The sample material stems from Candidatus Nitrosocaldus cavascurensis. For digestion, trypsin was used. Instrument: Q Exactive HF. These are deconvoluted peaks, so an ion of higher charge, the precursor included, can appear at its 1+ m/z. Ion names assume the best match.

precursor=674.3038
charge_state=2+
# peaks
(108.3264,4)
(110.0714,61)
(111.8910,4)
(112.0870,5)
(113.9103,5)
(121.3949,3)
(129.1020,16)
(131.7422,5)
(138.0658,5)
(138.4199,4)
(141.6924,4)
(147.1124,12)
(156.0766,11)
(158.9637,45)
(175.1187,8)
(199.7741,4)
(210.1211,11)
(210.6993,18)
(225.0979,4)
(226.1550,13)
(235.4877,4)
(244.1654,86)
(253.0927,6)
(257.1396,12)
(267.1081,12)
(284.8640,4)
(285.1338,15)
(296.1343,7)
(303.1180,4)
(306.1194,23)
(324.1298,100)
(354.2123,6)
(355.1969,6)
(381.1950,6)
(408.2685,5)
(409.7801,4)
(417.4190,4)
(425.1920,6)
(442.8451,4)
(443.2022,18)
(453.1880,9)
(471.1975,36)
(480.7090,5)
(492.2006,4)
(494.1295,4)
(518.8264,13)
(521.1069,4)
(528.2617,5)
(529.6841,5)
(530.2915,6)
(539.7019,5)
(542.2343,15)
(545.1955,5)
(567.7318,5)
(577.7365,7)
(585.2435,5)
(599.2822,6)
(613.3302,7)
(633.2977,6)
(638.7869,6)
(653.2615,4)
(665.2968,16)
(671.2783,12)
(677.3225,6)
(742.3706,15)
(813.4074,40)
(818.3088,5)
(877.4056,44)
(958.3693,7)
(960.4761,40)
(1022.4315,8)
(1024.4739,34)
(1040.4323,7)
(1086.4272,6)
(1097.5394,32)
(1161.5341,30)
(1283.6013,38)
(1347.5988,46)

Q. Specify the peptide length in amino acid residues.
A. Length: 12 residues.

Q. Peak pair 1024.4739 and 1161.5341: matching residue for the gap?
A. Gap 137.0602: histidine (H), residue mass 137.0589.

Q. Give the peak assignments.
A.
- 324.1298: b3+
- 244.1654: y2+
- 110.0714: imm H
- 1347.5988: precursor+
- 877.4056: y8+
- 960.4761: y9-CH4SO+
- 813.4074: y8-CH4SO+
- 471.1975: b4+
- 1024.4739: y9+
- 1097.5394: y10-CH4SO+
- 1161.5341: y10+
- 306.1194: b3-H2O+
- 443.2022: a4+
- 129.1020: y1-H2O+
- 665.2968: precursor-H2O++
- 742.3706: y7-CH4SO+
- 542.2343: b5+
- 285.1338: int. HF
- 226.1550: y2-H2O+
- 147.1124: y1+
- 257.1396: int. HF-CO
- 671.2783: b6+
- 453.1880: b4-H2O+
- 613.3302: y6-CH4SO+
- 958.3693: b9-H2O+
- 296.1343: a3+
- 355.1969: y3-NH3+
- 530.2915: y5+
- 354.2123: y3-H2O+
- 638.7869: y11++
- 253.0927: int. DH
- 1086.4272: b10-H2O+
- 677.3225: y6+
- 818.3088: b7+
- 653.2615: b6-H2O+
- 225.0979: int. DH-CO

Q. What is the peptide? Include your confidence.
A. ADHFAEM(+15.99)GTQPK
P(correct): 99%
Lower-ranked matches: none found

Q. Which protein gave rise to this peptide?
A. Peptidase (NCAV_1581, A0A2K5ASW6), residues 292 to 303.

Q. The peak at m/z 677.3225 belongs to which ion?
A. You are looking at y6+ at m/z 677.3225, which corresponds to the last 6 residues (MGTQPK), charge 1+.

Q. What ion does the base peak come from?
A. m/z 324.1298, ion b3+, the first 3 residues (ADH), charge 1+.

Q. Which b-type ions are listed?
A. b3, b4, b5, b6 and b7.